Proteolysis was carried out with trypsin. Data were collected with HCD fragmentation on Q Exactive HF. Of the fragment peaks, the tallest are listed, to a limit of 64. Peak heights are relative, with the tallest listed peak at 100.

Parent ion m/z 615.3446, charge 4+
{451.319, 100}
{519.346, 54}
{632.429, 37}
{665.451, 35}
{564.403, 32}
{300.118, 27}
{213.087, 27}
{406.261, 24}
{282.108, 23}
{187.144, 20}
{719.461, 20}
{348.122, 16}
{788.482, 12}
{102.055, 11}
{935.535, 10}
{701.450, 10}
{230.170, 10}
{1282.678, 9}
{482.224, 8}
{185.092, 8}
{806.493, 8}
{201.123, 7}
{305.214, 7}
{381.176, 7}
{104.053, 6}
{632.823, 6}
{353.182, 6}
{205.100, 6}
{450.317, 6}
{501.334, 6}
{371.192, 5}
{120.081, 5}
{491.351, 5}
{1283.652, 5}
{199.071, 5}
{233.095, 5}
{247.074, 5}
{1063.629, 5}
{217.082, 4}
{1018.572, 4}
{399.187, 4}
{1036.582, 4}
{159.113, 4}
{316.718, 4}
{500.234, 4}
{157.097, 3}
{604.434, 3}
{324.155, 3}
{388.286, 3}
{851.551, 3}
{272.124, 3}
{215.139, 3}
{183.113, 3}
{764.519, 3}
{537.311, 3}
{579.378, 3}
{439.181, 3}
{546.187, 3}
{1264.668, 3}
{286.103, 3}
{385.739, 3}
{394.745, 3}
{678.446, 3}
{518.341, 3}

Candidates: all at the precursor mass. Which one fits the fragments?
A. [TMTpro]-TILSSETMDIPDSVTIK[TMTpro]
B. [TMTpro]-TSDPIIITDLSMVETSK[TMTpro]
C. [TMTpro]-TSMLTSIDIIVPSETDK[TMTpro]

A. b and y ions matched in the spectrum: 13 for A, 2 for B and 2 for C.

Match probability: 99%
Peak annotations:
- 451.319: y1
- 519.346: b2
- 632.429: b3
- 665.451: y3
- 564.403: y2
- 300.118: PDS internal
- 213.087: PD internal
- 406.261: b1
- 282.108: PDS-H2O internal
- 187.144: TI-CO internal
- 719.461: b4
- 348.122: TMD internal
- 788.482: b5-H2O
- 102.055: E immonium
- 935.535: b6
- 701.450: b4-H2O
- 185.092: PD-CO internal
- 806.493: b5
- 201.123: LS internal
- 305.214: whole tag
- 104.053: M immonium
- 205.100: TM-CO internal
- 501.334: b2-H2O
- 491.351: a2
- 199.071: SE-H2O internal
- 233.095: TM internal
- 247.074: MD internal
- 1063.629: y7
- 217.082: SE internal
- 1018.572: b7-H2O
- 399.187: PDSV internal
- 1036.582: b7
- 500.234: PDSVT internal
- 604.434: a3
- 851.551: y5
- 215.139: TI internal
- 183.113: LS-H2O internal
- 764.519: y4